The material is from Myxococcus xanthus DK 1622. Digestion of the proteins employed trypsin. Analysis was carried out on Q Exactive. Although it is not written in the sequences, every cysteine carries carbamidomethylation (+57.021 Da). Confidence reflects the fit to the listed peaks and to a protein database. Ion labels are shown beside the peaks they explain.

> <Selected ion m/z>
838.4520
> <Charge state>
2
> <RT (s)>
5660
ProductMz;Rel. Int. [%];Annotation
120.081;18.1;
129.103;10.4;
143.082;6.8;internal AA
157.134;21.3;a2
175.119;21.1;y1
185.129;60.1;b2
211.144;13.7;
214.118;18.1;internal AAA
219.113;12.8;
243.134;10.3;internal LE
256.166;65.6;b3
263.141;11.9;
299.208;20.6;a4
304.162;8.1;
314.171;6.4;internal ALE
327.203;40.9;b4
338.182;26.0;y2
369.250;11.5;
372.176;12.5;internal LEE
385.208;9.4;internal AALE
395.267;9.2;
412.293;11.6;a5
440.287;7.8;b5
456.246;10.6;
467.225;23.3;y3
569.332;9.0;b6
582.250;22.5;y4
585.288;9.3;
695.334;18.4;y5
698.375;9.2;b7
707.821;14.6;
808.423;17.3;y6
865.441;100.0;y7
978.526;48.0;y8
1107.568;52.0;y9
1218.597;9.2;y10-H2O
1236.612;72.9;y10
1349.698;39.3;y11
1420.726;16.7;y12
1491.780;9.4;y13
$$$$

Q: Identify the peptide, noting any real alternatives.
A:
- LAAALEELGLIDEYR, 99%

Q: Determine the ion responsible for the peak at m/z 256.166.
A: Ion b3 is the peak at m/z 256.166: the first 3 residues (LAA), charge 1+.

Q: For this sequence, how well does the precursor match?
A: The calculated m/z is 838.4487, so the error is +3.9 ppm.